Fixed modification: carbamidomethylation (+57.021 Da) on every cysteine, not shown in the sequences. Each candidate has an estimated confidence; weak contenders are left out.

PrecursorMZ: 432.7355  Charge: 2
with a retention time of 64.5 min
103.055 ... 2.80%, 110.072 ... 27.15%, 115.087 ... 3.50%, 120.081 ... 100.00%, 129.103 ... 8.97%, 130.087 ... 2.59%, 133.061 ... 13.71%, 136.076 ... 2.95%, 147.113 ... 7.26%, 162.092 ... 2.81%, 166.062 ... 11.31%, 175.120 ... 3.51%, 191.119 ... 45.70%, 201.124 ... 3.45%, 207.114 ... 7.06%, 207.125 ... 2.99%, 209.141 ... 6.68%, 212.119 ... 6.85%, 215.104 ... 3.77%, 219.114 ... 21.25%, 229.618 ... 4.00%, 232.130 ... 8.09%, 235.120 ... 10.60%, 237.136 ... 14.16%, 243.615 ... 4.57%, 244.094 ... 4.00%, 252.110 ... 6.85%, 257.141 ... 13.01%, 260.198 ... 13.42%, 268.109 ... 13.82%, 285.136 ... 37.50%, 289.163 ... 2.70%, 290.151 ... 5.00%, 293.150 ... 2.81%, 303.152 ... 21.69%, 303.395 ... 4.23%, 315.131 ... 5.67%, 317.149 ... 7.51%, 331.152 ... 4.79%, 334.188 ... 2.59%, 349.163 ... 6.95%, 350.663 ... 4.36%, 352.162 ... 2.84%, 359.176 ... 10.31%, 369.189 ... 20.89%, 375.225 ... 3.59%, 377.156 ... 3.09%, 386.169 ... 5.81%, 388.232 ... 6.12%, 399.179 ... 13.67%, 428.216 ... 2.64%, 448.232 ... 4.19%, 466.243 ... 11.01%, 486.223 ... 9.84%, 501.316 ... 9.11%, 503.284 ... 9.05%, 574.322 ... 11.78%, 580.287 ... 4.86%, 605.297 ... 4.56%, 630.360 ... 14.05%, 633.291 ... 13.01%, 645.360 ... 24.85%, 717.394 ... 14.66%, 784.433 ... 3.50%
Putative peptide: FSELVNR
Probability: 0.95
Molecular formula: C38H61N11O12
Calculated mass: 863.4501 Da
Error: +7.3 ppm
Explained intensity: 23%
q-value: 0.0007
Stretches of unproven order: none
Fragment matches:
103.055 ... 2.80% [unknown], 110.072 ... 27.15% [unknown], 115.087 ... 3.50% [unknown], 120.081 ... 100.00% [imm(F)], 129.103 ... 8.97% [unknown], 130.087 ... 2.59% [unknown], 133.061 ... 13.71% [unknown], 136.076 ... 2.95% [unknown], 147.113 ... 7.26% [unknown], 162.092 ... 2.81% [unknown], 166.062 ... 11.31% [unknown], 175.120 ... 3.51% [y1], 191.119 ... 45.70% [unknown], 201.124 ... 3.45% [unknown], 207.114 ... 7.06% [a2], 207.125 ... 2.99% [unknown], 209.141 ... 6.68% [unknown], 212.119 ... 6.85% [unknown], 215.104 ... 3.77% [unknown], 219.114 ... 21.25% [unknown], 229.618 ... 4.00% [unknown], 232.130 ... 8.09% [unknown], 235.120 ... 10.60% [unknown], 237.136 ... 14.16% [unknown], 243.615 ... 4.57% [unknown], 244.094 ... 4.00% [unknown], 252.110 ... 6.85% [unknown], 257.141 ... 13.01% [unknown], 260.198 ... 13.42% [unknown], 268.109 ... 13.82% [unknown], 285.136 ... 37.50% [unknown], 289.163 ... 2.70% [y2], 290.151 ... 5.00% [unknown], 293.150 ... 2.81% [unknown], 303.152 ... 21.69% [unknown], 303.395 ... 4.23% [unknown], 315.131 ... 5.67% [unknown], 317.149 ... 7.51% [unknown], 331.152 ... 4.79% [unknown], 334.188 ... 2.59% [unknown], 349.163 ... 6.95% [unknown], 350.663 ... 4.36% [unknown], 352.162 ... 2.84% [unknown], 359.176 ... 10.31% [unknown], 369.189 ... 20.89% [unknown], 375.225 ... 3.59% [unknown], 377.156 ... 3.09% [unknown], 386.169 ... 5.81% [unknown], 388.232 ... 6.12% [y3], 399.179 ... 13.67% [unknown], 428.216 ... 2.64% [unknown], 448.232 ... 4.19% [unknown], 466.243 ... 11.01% [unknown], 486.223 ... 9.84% [unknown], 501.316 ... 9.11% [y4], 503.284 ... 9.05% [unknown], 574.322 ... 11.78% [unknown], 580.287 ... 4.86% [unknown], 605.297 ... 4.56% [unknown], 630.360 ... 14.05% [y5], 633.291 ... 13.01% [unknown], 645.360 ... 24.85% [unknown], 717.394 ... 14.66% [y6], 784.433 ... 3.50% [unknown]

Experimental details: The specimen is from Drosophila melanogaster. The proteins underwent trypsin digestion. Fragmented using HCD.